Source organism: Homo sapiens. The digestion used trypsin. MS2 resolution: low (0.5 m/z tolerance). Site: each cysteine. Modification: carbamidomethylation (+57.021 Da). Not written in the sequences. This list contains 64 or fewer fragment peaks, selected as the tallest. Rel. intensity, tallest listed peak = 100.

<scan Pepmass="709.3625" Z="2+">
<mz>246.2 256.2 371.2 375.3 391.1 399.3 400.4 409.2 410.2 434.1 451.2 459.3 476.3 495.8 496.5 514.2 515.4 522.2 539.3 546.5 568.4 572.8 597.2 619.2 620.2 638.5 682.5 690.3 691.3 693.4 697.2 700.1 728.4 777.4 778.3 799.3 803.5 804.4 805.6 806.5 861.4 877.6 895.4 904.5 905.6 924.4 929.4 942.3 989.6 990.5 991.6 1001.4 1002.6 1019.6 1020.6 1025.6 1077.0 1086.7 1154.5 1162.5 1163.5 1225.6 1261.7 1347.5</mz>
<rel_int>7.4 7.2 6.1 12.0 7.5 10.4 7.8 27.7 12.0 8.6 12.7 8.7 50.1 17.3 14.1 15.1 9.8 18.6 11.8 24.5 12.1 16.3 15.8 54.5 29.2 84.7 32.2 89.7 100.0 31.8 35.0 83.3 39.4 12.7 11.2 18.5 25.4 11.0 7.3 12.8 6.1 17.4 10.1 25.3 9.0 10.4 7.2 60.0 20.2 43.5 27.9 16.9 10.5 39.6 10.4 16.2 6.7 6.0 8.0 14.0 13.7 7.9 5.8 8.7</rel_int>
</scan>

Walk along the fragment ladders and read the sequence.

The precursor at m/z 709.3625 with charge 2+ has a neutral mass of 1416.710 Da.

y series read C-terminus first; origin at water plus a proton (19.018):
y2 246.2: +227.2 = a gap that fits A + R, or K/Q + V, or L/I + N (order open)
y3 375.3: +129.1 = E
y4 476.3: +101.0 = T
y 619.2: +142.9 = an unread stretch
y 690.3: +71.1 = A
y 803.5: +113.2 = L/I
y 904.5: +101.0 = T
y 1019.6: +115.1 = D
y 1162.5: +142.9 = an unread stretch
From: last y ion; to: whole peptide (MH+); difference: 255.2 = a gap that fits R + V (order open)

The b ions, taken from the N-terminus, build up from a proton (1.007):
b 256.2: +255.2 = a gap that fits R + V (order open)
b 399.3: +143.1 = an unread stretch
b 514.2: +114.9 = D
b 728.4: +214.2 = a gap that fits D + V, or L/I + T (order open)
b 799.3: +70.9 = A

Together the steps give [gap 255.2][gap 143.1]DTLA[gap 142.9]TE[gap 227.2], with each open stretch written as its mass. L stands for leucine or isoleucine, which have the same mass.

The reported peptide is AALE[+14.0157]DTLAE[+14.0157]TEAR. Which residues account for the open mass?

255.2 = AAL (calculated 255.158)
143.1 = E[+14.0157] (calculated 143.058)
142.9 = E[+14.0157] (calculated 143.058)
227.2 = AR (calculated 227.138)
Its calculated mass is 1416.710 Da, and the precursor gives 1416.710.

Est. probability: 90%
Matched peaks: [(246.2, "y2+"), (375.3, "y3+"), (476.3, "y4+"), (619.2, "y5+"), (690.3, "y6+"), (803.5, "y7+"), (904.5, "y8+"), (1019.6, "y9+"), (1162.5, "y10+"), (638.5, "y11++"), (256.2, "b3+"), (399.3, "b4+"), (514.2, "b5+"), (728.4, "b7+"), (799.3, "b8+"), (459.3, "y4-NH3+"), (1001.4, "y9-H2O+"), (924.4, "b9-H2O+"), (1025.6, "b10-H2O+"), (1154.5, "b11-H2O+"), (1225.6, "b12-H2O+"), (371.2, "a4+"), (700.1, "prec-H2O++"), (620.2, "y5+ isotope"), (804.4, "y7+ isotope"), (905.6, "y8+ isotope"), (1002.6, "y9-H2O+ isotope"), (1020.6, "y9+ isotope")]